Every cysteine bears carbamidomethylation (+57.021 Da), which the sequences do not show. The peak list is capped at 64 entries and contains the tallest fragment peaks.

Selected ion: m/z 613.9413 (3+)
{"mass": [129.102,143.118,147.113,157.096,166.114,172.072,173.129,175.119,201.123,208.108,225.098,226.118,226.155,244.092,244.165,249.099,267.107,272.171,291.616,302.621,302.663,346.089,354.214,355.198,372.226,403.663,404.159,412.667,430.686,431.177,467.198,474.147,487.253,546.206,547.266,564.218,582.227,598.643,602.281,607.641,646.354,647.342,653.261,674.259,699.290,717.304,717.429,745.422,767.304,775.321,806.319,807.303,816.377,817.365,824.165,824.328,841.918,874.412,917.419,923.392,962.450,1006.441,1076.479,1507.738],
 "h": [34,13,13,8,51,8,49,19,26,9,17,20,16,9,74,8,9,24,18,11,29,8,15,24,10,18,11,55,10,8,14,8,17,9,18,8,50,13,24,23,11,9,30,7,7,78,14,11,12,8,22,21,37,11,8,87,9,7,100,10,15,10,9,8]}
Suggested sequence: HSQNDANGVTVDDDQPK 0.99
Precursor mass error: -0.6 ppm
Cleavages seen: 14 of 16
Source protein: Expressed conserved protein (EmuJ_000696700, A0A068Y889)
Residues: 395-411
Organism: Echinococcus multilocularis
Fragment ions:
y(1)	147.113
y(2)	244.165
y(3)	372.226
y(4)	487.253
y(5)	602.281
y(6)	717.304
y(7)	816.377
y(8)	917.419
b(2)	225.098
b(4)	467.198
b(5)	582.227
b(5)^2	291.616
b(6)	653.261
b(7)	767.304
b(8)	824.328
b(8)^2	412.667
b(9)	923.392
y(1)-18	129.102
y(2)-18	226.155
y(3)-18	354.214
y(3)-17	355.198
y(6)-18	699.290
b(5)-18	564.218
b(8)-18	806.319
b(8)-17	807.303
b(8)-18^2	403.663
b(8)-17^2	404.159
b(10)-18	1006.441
internal GV	157.096
internal NG	172.072
internal VT-28	173.129
internal VT	201.123
internal QP	226.118
internal DQ	244.092
internal DDD	346.089
internal TVDD	431.177
internal DDDQ	474.147

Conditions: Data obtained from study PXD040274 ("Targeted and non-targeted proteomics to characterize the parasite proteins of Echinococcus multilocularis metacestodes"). In terms of species, the sample is from Echinococcus multilocularis. Sample conditions: material: metacestode vesicle tissue; method: nanoLC C18, Q Exactive, data-dependent label-free. Proteolysis: trypsin. Fragmentation was carried out by HCD.